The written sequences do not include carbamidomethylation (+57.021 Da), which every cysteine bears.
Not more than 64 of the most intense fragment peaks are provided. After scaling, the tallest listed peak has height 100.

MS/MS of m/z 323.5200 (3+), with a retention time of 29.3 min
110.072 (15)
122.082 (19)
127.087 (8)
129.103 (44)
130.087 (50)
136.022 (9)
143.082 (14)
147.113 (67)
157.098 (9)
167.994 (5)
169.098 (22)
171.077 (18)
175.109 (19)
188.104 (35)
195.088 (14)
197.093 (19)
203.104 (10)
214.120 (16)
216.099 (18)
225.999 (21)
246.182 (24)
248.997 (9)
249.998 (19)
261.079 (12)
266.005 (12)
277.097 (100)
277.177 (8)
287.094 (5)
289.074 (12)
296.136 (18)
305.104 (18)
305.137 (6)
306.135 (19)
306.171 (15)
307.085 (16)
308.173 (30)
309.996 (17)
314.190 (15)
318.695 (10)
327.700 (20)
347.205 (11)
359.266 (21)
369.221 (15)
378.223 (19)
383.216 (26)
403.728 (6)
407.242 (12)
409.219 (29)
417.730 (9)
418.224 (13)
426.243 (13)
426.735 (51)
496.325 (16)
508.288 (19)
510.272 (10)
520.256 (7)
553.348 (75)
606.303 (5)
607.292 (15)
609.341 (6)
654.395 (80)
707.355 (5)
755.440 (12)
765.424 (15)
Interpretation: VNTTGHLVK (high)
Monoisotopic mass: 967.5451 Da; Share of listed intensity explained: 58%; From protein: Myosin light chain kinase 2, skeletal/cardiac muscle (MYLK2, Q9H1R3); Residues: 415-423; Observed mass: 967.538 Da
Fragment annotation: y1 +K = 147.113, y2 +V = 246.182, y3 +L = 359.266, y4 +H = 496.325, y5 +G = 553.348, y5²⁺ = 277.177, y6 +T = 654.395, y6²⁺ = 327.700, y7 +T = 755.440, y7²⁺ = 378.223, b2 +VN = 214.120, y1-H2O = 129.103, y1-NH3 = 130.087, y6-H2O²⁺ = 318.695, y7-H2O²⁺ = 369.221, y8-H2O²⁺ = 426.243, y8-NH3²⁺ = 426.735, b2-NH3 = 197.093, TT-CO internal = 175.109, NT-CO internal = 188.104, GH internal = 195.088, TT internal = 203.104, NT internal = 216.099, TGH internal = 296.136, GHL internal = 308.173, GHLV internal = 407.242, TGHL internal = 409.219, H immonium = 110.072

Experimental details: The sample material stems from Homo sapiens. Dissociation method: HCD.